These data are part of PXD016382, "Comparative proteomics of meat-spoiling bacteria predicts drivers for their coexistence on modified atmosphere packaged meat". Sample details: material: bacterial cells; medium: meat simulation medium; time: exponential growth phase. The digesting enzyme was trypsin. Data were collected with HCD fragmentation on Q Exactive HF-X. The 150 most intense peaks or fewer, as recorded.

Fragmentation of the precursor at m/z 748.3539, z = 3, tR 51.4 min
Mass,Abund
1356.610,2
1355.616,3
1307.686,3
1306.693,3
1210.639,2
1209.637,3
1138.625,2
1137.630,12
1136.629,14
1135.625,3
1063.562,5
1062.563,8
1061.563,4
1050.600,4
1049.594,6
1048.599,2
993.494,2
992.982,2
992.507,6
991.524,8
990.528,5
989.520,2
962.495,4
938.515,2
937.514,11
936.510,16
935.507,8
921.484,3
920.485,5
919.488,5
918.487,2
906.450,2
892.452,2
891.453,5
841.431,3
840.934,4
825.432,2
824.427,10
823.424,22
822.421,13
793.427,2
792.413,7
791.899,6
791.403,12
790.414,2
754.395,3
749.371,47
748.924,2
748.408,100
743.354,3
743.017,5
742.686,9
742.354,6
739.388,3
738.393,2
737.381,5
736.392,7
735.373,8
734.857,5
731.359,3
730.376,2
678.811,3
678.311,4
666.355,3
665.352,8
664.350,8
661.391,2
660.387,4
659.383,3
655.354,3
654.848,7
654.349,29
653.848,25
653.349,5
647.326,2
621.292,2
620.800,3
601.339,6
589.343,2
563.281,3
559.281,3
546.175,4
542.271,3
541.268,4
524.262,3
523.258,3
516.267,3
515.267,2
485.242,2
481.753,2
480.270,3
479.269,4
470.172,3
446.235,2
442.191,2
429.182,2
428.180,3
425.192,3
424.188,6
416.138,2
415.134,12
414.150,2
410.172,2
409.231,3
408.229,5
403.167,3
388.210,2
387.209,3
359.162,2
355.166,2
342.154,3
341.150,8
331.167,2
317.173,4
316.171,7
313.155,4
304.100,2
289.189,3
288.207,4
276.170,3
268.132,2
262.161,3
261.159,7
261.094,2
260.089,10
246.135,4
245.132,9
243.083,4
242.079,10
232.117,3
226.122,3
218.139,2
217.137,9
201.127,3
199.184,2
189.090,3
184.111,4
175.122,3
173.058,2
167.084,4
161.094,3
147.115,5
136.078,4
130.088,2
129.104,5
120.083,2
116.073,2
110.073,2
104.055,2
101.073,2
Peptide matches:
  QMGDMVIIDDYAHH[Oxidation]PSEIR (probable)
Monoisotopic mass: 2242.0147 Da
Precursor error: +11.2 ppm
Backbone bonds with an ion: 13 of 18
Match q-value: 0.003
Protein: UDP-N-acetylmuramate--L-alanine ligase (murC, A0AAW8RB66)
Neutral mass: 2242.040 Da
Ions assigned: 175.122 [y1+], 288.207 [y2+], 601.339 [y5+], 754.395 [y6+], 891.453 [y7+], 446.235 [y7++], 962.495 [y8+], 481.753 [y8++], 563.281 [y9++], 620.800 [y10++], 1355.616 [y11+], 678.311 [y11++], 734.857 [y12++], 791.403 [y13++], 840.934 [y14++], 906.450 [y15++], 736.392 [y6-H2O+], 414.150 [b4-H2O+], 415.134 [b4-NH3+], 546.175 [b5-NH3+], 101.073 [a1+], 232.117 [a2+], 742.354 [prec-H2O+++], 104.055 [immonium M], 110.073 [immonium H], 136.078 [immonium Y], 416.138 [b4-NH3+ isotope], 678.811 [y11++ isotope], 742.686 [prec-H2O+++ isotope], 743.017 [prec-H2O+++ 2nd isotope], 743.354 [prec-H2O+++ 3rd isotope], 791.899 [y13++ isotope], 841.431 [y14++ isotope], 892.452 [y7+ isotope], 1356.610 [y11+ isotope]